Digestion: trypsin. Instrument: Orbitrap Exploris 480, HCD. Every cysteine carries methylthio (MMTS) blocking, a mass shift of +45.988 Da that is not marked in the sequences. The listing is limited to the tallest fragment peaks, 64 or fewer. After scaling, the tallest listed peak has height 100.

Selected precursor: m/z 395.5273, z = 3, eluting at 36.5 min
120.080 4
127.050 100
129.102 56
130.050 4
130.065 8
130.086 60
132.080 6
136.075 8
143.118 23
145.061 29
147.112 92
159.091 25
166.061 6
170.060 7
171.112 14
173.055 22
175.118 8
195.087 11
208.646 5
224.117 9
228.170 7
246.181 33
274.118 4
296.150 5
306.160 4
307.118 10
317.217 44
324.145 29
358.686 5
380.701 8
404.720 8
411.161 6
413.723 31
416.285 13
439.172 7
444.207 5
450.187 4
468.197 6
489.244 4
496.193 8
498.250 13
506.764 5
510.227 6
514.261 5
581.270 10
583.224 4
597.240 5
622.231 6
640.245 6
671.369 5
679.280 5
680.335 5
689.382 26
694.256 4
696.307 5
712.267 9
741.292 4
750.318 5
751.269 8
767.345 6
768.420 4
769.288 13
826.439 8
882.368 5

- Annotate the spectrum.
  147.112  y(1)
246.181  y(2)
317.217  y(3)
416.285  y(4)
208.646  y(4)²⁺
689.382  y(7)
826.439  y(8)
413.723  y(8)²⁺
506.764  y(9)²⁺
173.055  b(2)
496.193  b(4)
640.245  b(6)
769.288  b(7)
129.102  y(1)-H2O
130.086  y(1)-NH3
228.170  y(2)-H2O
671.369  y(7)-H2O
404.720  y(8)-H2O²⁺
498.250  y(9)-NH3²⁺
622.231  b(6)-H2O
145.061  a(2)
468.197  a(4)
741.292  a(7)
143.118  int. VA-CO
171.112  int. VA
195.087  int. HG
296.150  int. WH-CO
324.145  int. WH
411.161  int. HGSE
439.172  int. DWH
159.091  immonium W

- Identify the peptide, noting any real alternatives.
  GDWHGSEVAVK
Probability correct: 99%

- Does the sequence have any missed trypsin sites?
  Missed sites: 0.

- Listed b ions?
  b2, b4, b6 and b7.

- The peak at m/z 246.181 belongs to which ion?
  The peak at m/z 246.181 is the ion y(2), which here means the last 2 residues (VK), charge 1+.

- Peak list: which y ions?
  y1, y2, y3, y4, y7, y8 and y9.